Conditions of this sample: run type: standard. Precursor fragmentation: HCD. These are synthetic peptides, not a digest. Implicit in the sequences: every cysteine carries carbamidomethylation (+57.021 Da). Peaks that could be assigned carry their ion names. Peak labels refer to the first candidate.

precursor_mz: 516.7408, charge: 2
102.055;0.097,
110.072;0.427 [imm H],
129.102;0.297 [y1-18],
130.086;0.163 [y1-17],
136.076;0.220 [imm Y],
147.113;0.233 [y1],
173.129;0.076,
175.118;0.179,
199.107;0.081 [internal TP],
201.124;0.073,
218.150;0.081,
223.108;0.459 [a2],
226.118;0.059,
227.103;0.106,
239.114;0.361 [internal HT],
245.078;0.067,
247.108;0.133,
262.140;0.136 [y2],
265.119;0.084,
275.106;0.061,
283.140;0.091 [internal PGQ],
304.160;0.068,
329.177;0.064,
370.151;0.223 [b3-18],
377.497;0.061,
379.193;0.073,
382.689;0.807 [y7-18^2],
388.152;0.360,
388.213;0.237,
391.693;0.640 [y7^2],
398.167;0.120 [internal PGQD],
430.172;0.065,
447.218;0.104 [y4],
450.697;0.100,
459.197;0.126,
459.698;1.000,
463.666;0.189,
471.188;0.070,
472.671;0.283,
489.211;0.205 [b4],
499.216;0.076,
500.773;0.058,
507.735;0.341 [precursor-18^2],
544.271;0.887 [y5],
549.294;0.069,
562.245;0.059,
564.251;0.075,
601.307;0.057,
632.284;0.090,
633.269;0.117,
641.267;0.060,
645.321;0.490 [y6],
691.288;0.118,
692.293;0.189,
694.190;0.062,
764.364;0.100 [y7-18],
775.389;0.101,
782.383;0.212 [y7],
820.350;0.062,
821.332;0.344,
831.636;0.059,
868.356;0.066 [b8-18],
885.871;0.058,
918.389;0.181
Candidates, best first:
#1 SYHTPGQDK: 99%
Modified residues: none; Chemical formula: C44H65N13O16; Calculated mass: 1031.4672 Da; Precursor error: -0.2 ppm; Cleavages seen: 6 of 8; Measured neutral mass: 1031.467 Da